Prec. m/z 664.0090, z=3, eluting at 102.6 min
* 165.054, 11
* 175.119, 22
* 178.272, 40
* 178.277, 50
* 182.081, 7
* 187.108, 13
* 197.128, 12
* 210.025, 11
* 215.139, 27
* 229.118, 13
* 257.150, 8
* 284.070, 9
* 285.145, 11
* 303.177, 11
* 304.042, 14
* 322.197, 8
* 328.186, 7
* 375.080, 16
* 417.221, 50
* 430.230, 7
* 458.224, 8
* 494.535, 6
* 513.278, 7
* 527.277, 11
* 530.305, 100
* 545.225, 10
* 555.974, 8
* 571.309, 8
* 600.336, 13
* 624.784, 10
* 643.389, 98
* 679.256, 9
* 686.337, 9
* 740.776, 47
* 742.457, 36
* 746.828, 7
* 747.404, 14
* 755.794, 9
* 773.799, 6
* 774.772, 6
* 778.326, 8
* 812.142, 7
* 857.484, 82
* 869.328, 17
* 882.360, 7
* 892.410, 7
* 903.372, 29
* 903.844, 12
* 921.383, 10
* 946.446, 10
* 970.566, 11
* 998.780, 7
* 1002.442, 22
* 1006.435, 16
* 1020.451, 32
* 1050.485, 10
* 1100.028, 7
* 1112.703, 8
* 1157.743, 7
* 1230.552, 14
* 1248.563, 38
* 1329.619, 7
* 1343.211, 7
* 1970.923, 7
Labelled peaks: y1 = 175.119, y2 = 303.177, y3 = 417.221, y4 = 530.305, y5 = 643.389, y5(2+) = 322.197, y6 = 742.457, y7 = 857.484, y8 = 970.566, b2 = 285.145, b7 = 921.383, b8 = 1020.451, b10 = 1248.563, b10(2+) = 624.784, y4-NH3 = 513.278, b4-H2O = 545.225, b7-H2O = 903.372, b8-H2O = 1002.442, b10-H2O = 1230.552, b11-H2O = 1329.619, a2 = 257.150, internal ID = 229.118, internal DVL = 328.186, internal KDDV = 458.224
Sequence: [Acetyl]-EIDYKDDVLDVILNQR
Posterior probability: 0.45
Measured neutral mass: 1989.005 Da

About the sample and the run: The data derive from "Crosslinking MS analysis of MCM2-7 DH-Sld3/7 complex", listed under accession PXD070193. The sample comes from Saccharomyces cerevisiae. Enzyme: trypsin. The experiment used Orbitrap Fusion Lumos as its mass spectrometer.